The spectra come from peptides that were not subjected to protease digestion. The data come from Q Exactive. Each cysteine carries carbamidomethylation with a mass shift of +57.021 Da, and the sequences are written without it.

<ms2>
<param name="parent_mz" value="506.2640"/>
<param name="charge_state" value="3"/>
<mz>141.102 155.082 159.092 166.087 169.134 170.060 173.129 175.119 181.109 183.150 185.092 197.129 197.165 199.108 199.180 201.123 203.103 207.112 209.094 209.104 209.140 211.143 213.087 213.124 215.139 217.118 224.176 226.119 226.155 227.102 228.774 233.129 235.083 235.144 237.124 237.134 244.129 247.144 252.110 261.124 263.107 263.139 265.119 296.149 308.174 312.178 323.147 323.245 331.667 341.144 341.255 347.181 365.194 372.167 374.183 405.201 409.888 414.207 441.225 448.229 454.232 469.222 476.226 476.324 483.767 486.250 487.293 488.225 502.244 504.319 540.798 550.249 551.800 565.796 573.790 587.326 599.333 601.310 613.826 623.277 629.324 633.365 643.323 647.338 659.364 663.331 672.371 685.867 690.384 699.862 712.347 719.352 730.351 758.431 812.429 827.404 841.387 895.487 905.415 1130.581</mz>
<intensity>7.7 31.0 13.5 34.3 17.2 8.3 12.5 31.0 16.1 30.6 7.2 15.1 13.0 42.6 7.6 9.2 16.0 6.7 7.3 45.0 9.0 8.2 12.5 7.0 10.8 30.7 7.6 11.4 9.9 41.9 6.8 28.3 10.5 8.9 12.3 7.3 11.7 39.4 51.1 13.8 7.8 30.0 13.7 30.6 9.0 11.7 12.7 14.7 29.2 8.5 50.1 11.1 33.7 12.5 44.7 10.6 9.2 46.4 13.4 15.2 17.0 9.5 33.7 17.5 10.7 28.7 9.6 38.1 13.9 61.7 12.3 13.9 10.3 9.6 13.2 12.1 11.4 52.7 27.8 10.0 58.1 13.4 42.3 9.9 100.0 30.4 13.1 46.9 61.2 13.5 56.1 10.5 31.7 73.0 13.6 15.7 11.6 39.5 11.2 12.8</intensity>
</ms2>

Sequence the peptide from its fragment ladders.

Precursor m/z = 506.2640, charge = 3+, neutral mass = 1515.770 Da.

y series, read from the C-terminus, beginning at water plus a proton (19.018):
y1 166.087: +147.069 = F
y2 237.124: +71.037 = A
y3 374.183: +137.059 = H
y4 488.225: +114.042 = N
y5 601.310: +113.085 = L/I
y6 730.351: +129.041 = E
y7 827.404: +97.053 = P
Difference between MH+ and the last y ion: 689.37 = a stretch that the mass alone does not identify

b series from the N-terminal end, starting value H+ (1.007):
b(n) 341.255: +340.248 = a stretch that the mass alone does not identify
b(n) 504.319: +163.064 = Y
b(n) 633.365: +129.046 = E
b(n) 690.384: +57.019 = G

Sequence with mass gaps: [gap 340.248]YEGPELNHAF. Read L as L or I.

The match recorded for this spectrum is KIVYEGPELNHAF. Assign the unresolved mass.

Gap 340.248 -> KIV (340.247)
Calculated mass 1515.772 Da; observed 1515.770 Da.

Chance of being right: 99%
Annotation:
166.09 y1
237.12 y2
374.18 y3
488.23 y4
601.31 y5
730.35 y6
827.40 y7
414.21 y7(2+)
341.26 b3
504.32 b4
633.37 b5
690.38 b6
712.35 y6-H2O
405.20 y7-H2O(2+)
224.18 b2-H2O
323.25 b3-H2O
487.29 b4-NH3
672.37 b6-H2O
476.32 a4
323.15 internal-NHA
365.19 internal-LNH
454.23 internal-PELN